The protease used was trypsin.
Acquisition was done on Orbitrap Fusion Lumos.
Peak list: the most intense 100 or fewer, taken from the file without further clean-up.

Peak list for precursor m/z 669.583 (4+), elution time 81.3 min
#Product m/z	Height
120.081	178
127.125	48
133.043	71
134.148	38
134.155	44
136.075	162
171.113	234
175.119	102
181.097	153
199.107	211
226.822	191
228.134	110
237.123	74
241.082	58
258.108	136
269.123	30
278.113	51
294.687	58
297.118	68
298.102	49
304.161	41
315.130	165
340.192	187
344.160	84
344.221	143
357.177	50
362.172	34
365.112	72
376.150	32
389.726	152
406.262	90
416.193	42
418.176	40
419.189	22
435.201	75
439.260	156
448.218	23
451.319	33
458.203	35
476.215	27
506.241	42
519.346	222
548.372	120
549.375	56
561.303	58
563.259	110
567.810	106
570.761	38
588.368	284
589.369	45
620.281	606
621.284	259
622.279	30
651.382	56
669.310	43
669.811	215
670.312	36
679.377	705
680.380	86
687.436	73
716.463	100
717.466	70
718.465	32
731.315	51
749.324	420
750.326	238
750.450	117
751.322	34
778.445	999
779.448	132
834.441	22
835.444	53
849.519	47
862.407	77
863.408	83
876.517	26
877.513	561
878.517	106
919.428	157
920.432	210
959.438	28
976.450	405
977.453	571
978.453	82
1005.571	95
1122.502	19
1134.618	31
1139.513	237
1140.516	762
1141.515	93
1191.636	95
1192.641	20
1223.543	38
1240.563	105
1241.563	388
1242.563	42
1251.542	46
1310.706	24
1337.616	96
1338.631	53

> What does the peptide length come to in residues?
It has 22 residues.

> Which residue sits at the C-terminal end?
R (arginine).

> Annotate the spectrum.
175.119 (y1+ +R), 304.161 (y2+ +E), 435.201 (y3+ +M), 506.241 (y4+ +A), 563.259 (y5+ +G), 620.281 (y6+ +G), 749.324 (y7+ +E), 862.407 (y8+ +L), 919.428 (y9+ +G), 976.450 (y10+ +G), 1139.513 (y11+ +Y), 1240.563 (y12+ +T), 1337.616 (y13+ +P), 406.262 (b1+ +[TMTpro]-T), 519.346 (b2+ +L), 679.377 (b3+ +C[Carbamidomethyl]), 778.445 (b4+ +V), 877.513 (b5+ +V), 1005.571 (b6+ +Q), 1134.618 (b7+ +E), 1191.636 (b8+ +G), 418.176 (y3-NH3+), 731.315 (y7-H2O+), 1223.543 (y12-NH3+), 651.382 (a3+), 750.450 (a4+), 849.519 (a5+), 171.113 (internal GL), 181.097 (internal PT-H2O), 199.107 (internal PT), 228.134 (internal VQ), 258.108 (internal QE), 278.113 (internal YGG), 297.118 (internal QEG-H2O), 315.130 (internal QEG), 344.160 (internal PTY-H2O), 357.177 (internal VQE), 362.172 (internal PTY), 419.189 (internal PTYG), 476.215 (internal PTYGG), 120.081 (imm. F), 133.043 (imm. C(cam)), 136.075 (imm. Y), 127.125 (reporter ion), 134.148 (reporter ion), 134.155 (reporter ion), 621.284 (y6+ isotope), 680.380 (b3+ isotope), 750.326 (y7+ isotope), 751.322 (y7+ 2nd isotope), 779.448 (b4+ isotope), 863.408 (y8+ isotope), 878.517 (b5+ isotope), 1192.641 (b8+ isotope), 1338.631 (y13+ isotope)

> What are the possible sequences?
[TMTpro]-TLC[Carbamidomethyl]VVQEGFPTYGGLEGGAMER
Probability: 99%

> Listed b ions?
b1, b2, b3, b4, b5, b6, b7 and b8.